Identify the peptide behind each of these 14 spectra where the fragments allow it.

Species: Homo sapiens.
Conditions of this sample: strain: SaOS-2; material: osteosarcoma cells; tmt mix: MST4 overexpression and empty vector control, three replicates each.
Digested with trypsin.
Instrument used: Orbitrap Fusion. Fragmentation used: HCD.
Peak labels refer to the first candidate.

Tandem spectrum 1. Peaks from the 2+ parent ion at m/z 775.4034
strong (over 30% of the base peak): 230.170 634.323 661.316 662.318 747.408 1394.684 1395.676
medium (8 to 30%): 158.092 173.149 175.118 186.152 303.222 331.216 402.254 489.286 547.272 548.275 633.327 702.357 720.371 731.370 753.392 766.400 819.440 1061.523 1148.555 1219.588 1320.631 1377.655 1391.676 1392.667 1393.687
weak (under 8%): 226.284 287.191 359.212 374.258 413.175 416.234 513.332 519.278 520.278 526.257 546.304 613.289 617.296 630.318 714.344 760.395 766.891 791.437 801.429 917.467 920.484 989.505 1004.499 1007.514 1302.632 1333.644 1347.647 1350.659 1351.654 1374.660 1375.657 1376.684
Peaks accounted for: [(175.118, "y1"), (630.318, "y6"), (731.370, "y7"), (917.467, "y9"), (1004.499, "y10"), (1061.523, "y11"), (1148.555, "y12"), (1219.588, "y13"), (331.216, "b1"), (402.254, "b2"), (489.286, "b3"), (546.304, "b4"), (720.371, "b6"), (819.440, "b7"), (920.484, "b8"), (1007.514, "b9"), (158.092, "y1-NH3"), (413.175, "y4-NH3"), (526.257, "y5-NH3"), (613.289, "y6-NH3"), (714.344, "y7-NH3"), (702.357, "b6-H2O"), (801.429, "b7-H2O"), (989.505, "b9-H2O"), (303.222, "a1"), (374.258, "a2"), (766.400, "parent-H2O(2+)"), (766.891, "parent-NH3(2+)"), (230.170, "intact tag")]
Sequence: [TMT6plex]-TASGSSVTSLD[Dehydrated]GTR
Reliability: 0.70
Lower-ranked matches: [TMT6plex]-TASGSSVTSLDGT[Dehydrated]R, 0.15; [TMT6plex]-TASGSSVTS[Dehydrated]LDGTR, 0.05
Localization is not certain.
Species: Homo sapiens

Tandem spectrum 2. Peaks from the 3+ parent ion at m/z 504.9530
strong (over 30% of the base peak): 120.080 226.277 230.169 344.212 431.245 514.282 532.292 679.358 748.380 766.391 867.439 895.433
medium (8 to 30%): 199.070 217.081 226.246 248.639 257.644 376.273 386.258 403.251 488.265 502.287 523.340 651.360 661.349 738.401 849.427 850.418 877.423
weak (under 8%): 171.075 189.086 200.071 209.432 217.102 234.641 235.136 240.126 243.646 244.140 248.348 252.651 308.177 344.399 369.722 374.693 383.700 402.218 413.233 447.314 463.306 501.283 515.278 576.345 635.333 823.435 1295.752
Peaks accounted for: no assignments
Sequence: no confident match

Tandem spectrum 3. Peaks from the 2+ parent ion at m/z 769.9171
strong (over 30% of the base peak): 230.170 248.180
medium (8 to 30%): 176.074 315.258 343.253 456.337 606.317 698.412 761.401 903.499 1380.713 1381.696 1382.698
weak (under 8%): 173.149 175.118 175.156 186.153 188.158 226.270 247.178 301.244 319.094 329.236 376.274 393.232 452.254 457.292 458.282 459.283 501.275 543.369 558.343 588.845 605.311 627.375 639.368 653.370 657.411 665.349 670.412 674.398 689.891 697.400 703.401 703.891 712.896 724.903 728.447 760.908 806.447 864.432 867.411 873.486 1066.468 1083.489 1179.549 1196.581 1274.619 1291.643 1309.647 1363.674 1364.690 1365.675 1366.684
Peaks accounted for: [(376.274, "y1"), (665.349, "y3"), (867.411, "y5"), (605.311, "y8(2+)"), (329.236, "b1"), (457.292, "b2"), (558.343, "b3"), (873.486, "b6"), (301.244, "a1"), (760.908, "parent-NH3(2+)"), (230.170, "intact tag")]
Sequence: [TMT6plex]-VQTISDC[Carbamidomethyl]EK[TMT6plex] as its M+1 isotope
Reliability: 0.60
Lower-ranked matches: anything else, 0.40

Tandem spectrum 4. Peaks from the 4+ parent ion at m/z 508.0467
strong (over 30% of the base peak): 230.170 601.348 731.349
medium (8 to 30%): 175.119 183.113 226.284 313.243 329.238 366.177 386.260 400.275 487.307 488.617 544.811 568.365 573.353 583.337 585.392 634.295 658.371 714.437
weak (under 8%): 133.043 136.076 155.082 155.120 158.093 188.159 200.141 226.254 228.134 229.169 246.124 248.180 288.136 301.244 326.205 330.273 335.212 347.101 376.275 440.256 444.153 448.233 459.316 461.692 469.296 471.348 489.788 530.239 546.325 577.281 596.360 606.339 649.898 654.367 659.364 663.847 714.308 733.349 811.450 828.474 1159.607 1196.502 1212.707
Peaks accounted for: [(175.119, "y1"), (448.233, "y3"), (577.281, "y4"), (634.295, "y5"), (731.349, "y6"), (366.177, "y6(2+)"), (544.811, "y7(2+)"), (658.371, "y9(2+)"), (329.238, "b1"), (400.275, "b2"), (487.307, "b3"), (601.348, "b4"), (714.437, "b5"), (828.474, "b6"), (158.093, "y1-NH3"), (469.296, "b3-H2O"), (583.337, "b4-H2O"), (811.450, "b6-NH3"), (301.244, "a1"), (459.316, "a3"), (573.353, "a4"), (155.082, "internal PG"), (200.141, "internal NL-CO"), (228.134, "internal NL"), (347.101, "internal GEC[Carbamidomethyl]"), (444.153, "internal PGEC[Carbamidomethyl]"), (471.348, "internal LK[TMT6plex]"), (585.392, "internal NLK[TMT6plex]"), (133.043, "immonium C(cam)"), (230.170, "intact tag")]
Sequence: [TMT6plex]-VASNLNLK[TMT6plex]PGEC[Carbamidomethyl]LR
Reliability: 0.99
Precursor error: +1.0 ppm
Species: Homo sapiens
Cleavage: one end was not made by the enzyme

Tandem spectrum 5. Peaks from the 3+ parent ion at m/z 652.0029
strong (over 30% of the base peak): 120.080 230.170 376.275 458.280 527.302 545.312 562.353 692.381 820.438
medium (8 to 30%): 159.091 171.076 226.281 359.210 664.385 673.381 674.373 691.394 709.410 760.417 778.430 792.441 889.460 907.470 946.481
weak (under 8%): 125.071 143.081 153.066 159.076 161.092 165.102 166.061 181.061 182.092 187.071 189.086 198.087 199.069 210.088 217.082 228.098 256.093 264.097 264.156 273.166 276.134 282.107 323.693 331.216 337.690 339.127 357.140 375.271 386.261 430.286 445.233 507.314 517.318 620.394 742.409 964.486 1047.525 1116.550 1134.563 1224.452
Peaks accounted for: no assignments
Sequence: no confident match

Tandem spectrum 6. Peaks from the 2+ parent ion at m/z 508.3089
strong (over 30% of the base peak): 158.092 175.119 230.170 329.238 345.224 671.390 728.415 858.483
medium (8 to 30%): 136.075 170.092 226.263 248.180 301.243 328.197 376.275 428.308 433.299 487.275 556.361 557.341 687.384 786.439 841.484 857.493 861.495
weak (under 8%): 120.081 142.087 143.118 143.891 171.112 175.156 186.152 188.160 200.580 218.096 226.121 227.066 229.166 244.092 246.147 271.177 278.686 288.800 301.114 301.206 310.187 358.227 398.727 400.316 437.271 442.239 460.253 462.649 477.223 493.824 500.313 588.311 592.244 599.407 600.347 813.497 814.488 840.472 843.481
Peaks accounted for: [(175.119, "y1"), (345.224, "y3"), (460.253, "y4"), (588.311, "y5"), (687.384, "y6"), (329.238, "b1"), (428.308, "b2"), (556.361, "b3"), (671.390, "b4"), (728.415, "b5"), (841.484, "b6"), (158.092, "y1-NH3"), (271.177, "y2-NH3"), (328.197, "y3-NH3"), (442.239, "y4-H2O"), (301.243, "a1"), (400.316, "a2"), (813.497, "a6"), (143.118, "internal GL-CO"), (171.112, "internal GL"), (244.092, "internal QN[Deamidated]"), (301.114, "internal QN[Deamidated]G"), (230.170, "intact tag")]
Sequence: [TMT6plex]-VVQN[Deamidated]GLR
Reliability: 0.99
Precursor error: +0.8 ppm
Species: Homo sapiens

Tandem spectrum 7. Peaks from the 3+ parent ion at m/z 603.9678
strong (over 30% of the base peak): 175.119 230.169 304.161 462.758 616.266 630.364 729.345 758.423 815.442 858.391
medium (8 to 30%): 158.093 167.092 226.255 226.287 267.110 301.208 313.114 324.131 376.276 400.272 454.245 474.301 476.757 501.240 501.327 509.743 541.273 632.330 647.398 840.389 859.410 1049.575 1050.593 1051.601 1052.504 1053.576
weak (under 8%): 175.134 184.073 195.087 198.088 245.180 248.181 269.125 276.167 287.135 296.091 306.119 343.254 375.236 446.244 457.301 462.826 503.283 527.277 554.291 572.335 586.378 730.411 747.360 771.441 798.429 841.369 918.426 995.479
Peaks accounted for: [(175.119, "y1"), (304.161, "y2"), (616.266, "y5"), (729.345, "y6"), (858.391, "y7"), (301.208, "b1"), (400.272, "b2"), (501.327, "b3"), (630.364, "b4"), (758.423, "b5"), (815.442, "b6"), (476.757, "b7(2+)"), (541.273, "b8(2+)"), (632.330, "b10(2+)"), (158.093, "y1-NH3"), (287.135, "y2-NH3"), (840.389, "y7-H2O"), (841.369, "y7-NH3"), (798.429, "b6-NH3"), (167.092, "internal GH-CO"), (184.073, "internal S[Dehydrated]N"), (195.087, "internal GH"), (267.110, "internal HE"), (306.119, "internal GHE-H2O"), (313.114, "internal S[Dehydrated]NE"), (324.131, "internal GHE"), (230.169, "intact tag")]
Sequence: [TMT6plex]-AVTEQGHELS[Dehydrated]NEER
Reliability: 0.80
Lower-ranked matches: [TMT6plex]-AVTEQGHELSNE[Dehydrated]ER, 0.10
Localization is not certain.
Species: Homo sapiens

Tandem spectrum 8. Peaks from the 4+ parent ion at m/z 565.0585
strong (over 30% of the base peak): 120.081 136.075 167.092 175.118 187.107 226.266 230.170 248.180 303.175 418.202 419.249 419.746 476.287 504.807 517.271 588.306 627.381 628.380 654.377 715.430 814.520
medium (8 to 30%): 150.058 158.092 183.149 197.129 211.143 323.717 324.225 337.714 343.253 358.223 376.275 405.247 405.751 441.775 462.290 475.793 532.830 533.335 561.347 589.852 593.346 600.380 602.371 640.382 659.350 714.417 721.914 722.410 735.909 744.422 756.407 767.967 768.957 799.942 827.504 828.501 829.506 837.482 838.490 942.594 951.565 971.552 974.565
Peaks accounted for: [(175.118, "y1"), (303.175, "y3"), (418.202, "y4"), (517.271, "y5"), (588.306, "y6"), (659.350, "y7"), (343.253, "b1"), (602.371, "b4"), (814.520, "b6"), (504.807, "b7(2+)"), (561.347, "b8(2+)"), (589.852, "b9(2+)"), (654.377, "b10(2+)"), (735.909, "b11(2+)"), (799.942, "b12(2+)"), (158.092, "y1-NH3"), (136.075, "immonium Y"), (230.170, "intact tag")]
Sequence: [TMT6plex]-LASTLVH[Carbamidomethyl]LGEYQAAVDGAR
Reliability: 0.70
Lower-ranked matches: anything else, 0.30

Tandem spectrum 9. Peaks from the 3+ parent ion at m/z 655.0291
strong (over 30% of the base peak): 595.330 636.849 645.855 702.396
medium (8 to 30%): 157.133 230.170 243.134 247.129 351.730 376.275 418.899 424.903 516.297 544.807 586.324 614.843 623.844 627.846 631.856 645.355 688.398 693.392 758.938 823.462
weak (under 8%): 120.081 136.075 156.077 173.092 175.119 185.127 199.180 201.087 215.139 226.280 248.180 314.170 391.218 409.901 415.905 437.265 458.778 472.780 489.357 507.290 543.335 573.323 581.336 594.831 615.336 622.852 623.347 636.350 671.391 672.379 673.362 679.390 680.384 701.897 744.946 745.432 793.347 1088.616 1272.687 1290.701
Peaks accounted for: [(247.129, "y2"), (351.730, "b2(2+)"), (437.265, "b4(2+)"), (472.780, "b5(2+)"), (516.297, "b6(2+)"), (1088.616, "b7"), (544.807, "b7(2+)"), (595.330, "b8(2+)"), (1290.701, "b9"), (645.855, "b9(2+)"), (702.396, "b10(2+)"), (758.938, "b11(2+)"), (823.462, "b12(2+)"), (507.290, "b6-H2O(2+)"), (586.324, "b8-H2O(2+)"), (1272.687, "b9-H2O"), (636.849, "b9-H2O(2+)"), (693.392, "b10-H2O(2+)"), (157.133, "internal AL-CO"), (173.092, "internal EA-CO"), (185.127, "internal AL"), (201.087, "internal EA"), (215.139, "internal TL"), (243.134, "internal LE"), (314.170, "internal LEA"), (230.170, "intact tag")]
Sequence: [TMT6plex]-K[TMT6plex]DGNASGTTLLEALD
Reliability: 0.99
Precursor error: -1.0 ppm
Cleavage: one end was not made by the enzyme

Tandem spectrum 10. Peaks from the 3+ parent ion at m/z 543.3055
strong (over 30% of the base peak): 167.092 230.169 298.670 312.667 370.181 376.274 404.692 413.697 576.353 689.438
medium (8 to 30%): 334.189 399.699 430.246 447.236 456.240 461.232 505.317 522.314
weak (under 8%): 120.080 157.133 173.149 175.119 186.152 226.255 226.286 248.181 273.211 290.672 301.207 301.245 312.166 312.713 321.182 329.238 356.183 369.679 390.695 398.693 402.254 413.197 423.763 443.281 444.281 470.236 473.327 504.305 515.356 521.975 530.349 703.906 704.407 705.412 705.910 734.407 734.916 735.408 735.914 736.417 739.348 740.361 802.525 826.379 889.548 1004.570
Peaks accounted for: [(376.274, "y1"), (505.317, "y2"), (576.353, "y3"), (689.438, "y4"), (802.525, "y5"), (889.548, "y6"), (1004.570, "y7"), (301.207, "b1"), (430.246, "b2"), (312.667, "b3(2+)"), (739.348, "b4"), (370.181, "b4(2+)"), (826.379, "b5"), (413.697, "b5(2+)"), (470.236, "b6(2+)"), (404.692, "b5-H2O(2+)"), (461.232, "b6-H2O(2+)"), (273.211, "a1"), (402.254, "a2"), (230.169, "intact tag")]
Sequence: [TMT6plex]-AEH[Carbamidomethyl]DSILAEK[TMT6plex]
Reliability: 0.75
Lower-ranked matches: anything else, 0.25

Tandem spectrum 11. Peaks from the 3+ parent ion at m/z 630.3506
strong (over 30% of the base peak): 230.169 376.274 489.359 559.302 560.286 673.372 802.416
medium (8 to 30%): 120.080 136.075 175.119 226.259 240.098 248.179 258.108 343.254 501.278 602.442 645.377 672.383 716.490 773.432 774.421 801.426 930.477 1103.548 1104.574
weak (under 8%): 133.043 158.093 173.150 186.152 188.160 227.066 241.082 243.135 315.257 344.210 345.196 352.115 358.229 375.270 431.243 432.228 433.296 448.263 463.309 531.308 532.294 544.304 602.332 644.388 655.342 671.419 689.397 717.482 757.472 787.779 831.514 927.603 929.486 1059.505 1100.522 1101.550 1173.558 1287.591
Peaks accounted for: [(376.274, "y1"), (489.359, "y2"), (602.442, "y3"), (716.490, "y4"), (831.514, "y5"), (344.210, "b1"), (431.243, "b2"), (559.302, "b3"), (672.383, "b4"), (801.426, "b5"), (929.486, "b6"), (1173.558, "b8"), (1287.591, "b9"), (531.308, "a3"), (644.388, "a4"), (773.432, "a5"), (240.098, "internal EQ-H2O"), (243.135, "internal LE"), (258.108, "internal EQ"), (230.169, "intact tag")]
Sequence: [TMT6plex]-NSQLEQEN[Deamidated]NLLK[TMT6plex]
Reliability: 0.60
Lower-ranked matches: [TMT6plex]-N[Deamidated]SQLEQENNLLK[TMT6plex], 0.30; [TMT6plex]-NSQLEQENN[Deamidated]LLK[TMT6plex], 0.05
Localization is not certain.
Species: Homo sapiens

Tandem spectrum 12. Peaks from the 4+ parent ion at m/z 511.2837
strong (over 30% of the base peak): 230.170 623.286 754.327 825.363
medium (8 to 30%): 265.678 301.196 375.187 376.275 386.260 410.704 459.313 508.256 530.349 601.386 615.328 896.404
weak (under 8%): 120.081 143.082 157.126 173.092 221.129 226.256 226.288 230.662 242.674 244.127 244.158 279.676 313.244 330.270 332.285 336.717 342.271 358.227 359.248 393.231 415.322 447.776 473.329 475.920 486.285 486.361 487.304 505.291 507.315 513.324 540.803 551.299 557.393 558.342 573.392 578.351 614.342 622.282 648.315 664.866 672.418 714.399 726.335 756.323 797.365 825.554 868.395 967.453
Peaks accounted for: no assignments
Sequence: no peptide assigned

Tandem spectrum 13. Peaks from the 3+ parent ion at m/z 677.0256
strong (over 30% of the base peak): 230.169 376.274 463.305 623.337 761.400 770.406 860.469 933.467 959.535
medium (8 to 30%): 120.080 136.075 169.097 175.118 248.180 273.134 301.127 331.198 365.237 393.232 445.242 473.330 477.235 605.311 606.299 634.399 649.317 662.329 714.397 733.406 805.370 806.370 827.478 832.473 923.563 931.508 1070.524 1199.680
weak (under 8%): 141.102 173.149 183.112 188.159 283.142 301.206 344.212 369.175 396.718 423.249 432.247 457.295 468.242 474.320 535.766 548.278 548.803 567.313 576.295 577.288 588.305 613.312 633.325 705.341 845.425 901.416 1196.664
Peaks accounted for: [(376.274, "y1"), (463.305, "y2"), (623.337, "y3"), (770.406, "y4"), (933.467, "y5"), (1070.524, "y6"), (535.766, "y6(2+)"), (393.232, "b1"), (605.311, "b3"), (662.329, "b4"), (761.400, "b5"), (860.469, "b6"), (959.535, "b7"), (548.803, "b8(2+)"), (576.295, "y7-H2O(2+)"), (365.237, "a1"), (733.406, "a5"), (832.473, "a6"), (273.134, "internal HY-CO"), (301.127, "internal HY"), (369.175, "internal PN[Deamidated]GV"), (468.242, "internal PN[Deamidated]GVV"), (567.313, "internal PN[Deamidated]GVVV"), (120.080, "immonium F"), (136.075, "immonium Y"), (230.169, "intact tag")]
Sequence: [TMT6plex]-YPN[Deamidated]GVVVHYFC[Carbamidomethyl]SK[TMT6plex]
Reliability: 0.98
Precursor error: +0.2 ppm
Species: Homo sapiens

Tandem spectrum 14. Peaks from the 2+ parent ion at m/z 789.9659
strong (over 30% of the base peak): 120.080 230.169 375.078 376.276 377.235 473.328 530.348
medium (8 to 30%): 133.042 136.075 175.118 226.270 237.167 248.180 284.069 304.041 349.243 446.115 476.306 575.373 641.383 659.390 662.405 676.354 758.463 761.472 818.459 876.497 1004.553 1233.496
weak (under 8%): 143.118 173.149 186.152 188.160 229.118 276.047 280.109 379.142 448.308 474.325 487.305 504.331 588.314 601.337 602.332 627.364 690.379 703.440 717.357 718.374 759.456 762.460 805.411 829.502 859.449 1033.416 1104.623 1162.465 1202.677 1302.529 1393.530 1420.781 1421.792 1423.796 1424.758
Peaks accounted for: [(376.276, "y1"), (504.331, "y2"), (662.405, "y4"), (761.472, "y5"), (876.497, "y6"), (1202.677, "y9"), (377.235, "b1"), (476.306, "b2"), (575.373, "b3"), (703.440, "b4"), (818.459, "b5"), (1004.553, "b7"), (487.305, "y2-NH3"), (349.243, "a1"), (448.308, "a2"), (120.080, "immonium F"), (230.169, "intact tag")]
Sequence: [TMT6plex]-FVVQN[Deamidated]VSAQK[TMT6plex]
Reliability: 0.99
Precursor error: -0.7 ppm
Species: Homo sapiens